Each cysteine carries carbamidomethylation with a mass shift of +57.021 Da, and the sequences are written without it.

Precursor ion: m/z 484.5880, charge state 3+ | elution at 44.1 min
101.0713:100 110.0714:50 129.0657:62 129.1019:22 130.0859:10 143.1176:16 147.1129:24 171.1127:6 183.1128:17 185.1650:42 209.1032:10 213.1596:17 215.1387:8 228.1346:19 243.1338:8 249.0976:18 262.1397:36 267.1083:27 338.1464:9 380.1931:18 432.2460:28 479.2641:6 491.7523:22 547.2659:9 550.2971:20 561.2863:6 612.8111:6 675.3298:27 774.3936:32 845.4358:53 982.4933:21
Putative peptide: GAVIEHAVNEGLDK, firm, 99%
PTMs: none | Elemental formula: C62H102N18O22 | Calculated mass: 1450.7416 Da | Explained intensity: 95% | Bonds covered: 10 of 13 | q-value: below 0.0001 | Protein match: Trigger factor (tig, A0AAD3X5Z6) | Protein positions: 62-75 | Observed mass: 1450.742 Da | Residues whose order the peaks leave open: G1-A2, I4-E5, G11-L12
Ion assignments:
m/z 101.0713: a2
m/z 129.0657: b2
m/z 845.4358: y8
m/z 110.0714: Imm-H
m/z 185.1650: int. VI-CO
m/z 262.1397: y2
m/z 774.3936: y7
m/z 432.2460: y4
m/z 675.3298: y6
m/z 267.1083: int. EH
m/z 147.1129: y1
m/z 491.7523: y9 2+
m/z 129.1019: y1-H2O
m/z 982.4933: y9
m/z 228.1346: b3
m/z 249.0976: int. EH-H2O
m/z 380.1931: int. IEH
m/z 213.1596: int. VI
m/z 143.1176: int. AV-CO
m/z 130.0859: y1-NH3
m/z 209.1032: int. HA
m/z 547.2659: y10-H2O 2+
m/z 338.1464: int. EHA
m/z 243.1338: int. IE
m/z 215.1387: int. IE-CO
m/z 561.2863: y5
m/z 171.1127: int. AV
m/z 479.2641: int. VIEH
m/z 612.8111: y11 2+

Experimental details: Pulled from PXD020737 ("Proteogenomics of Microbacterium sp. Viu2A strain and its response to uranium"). Sampled organism(s): Microbacterium sp. Proteins separated briefly by SDS-PAGE, excised as polyacrylamide bands, trypsin-digested; peptides analysed by nanoLC-MS/MS on a Q Exactive HF with a 180-min gradient. Proteins were subjected to digestion with trypsin. The instrument in this experiment was Q Exactive HF.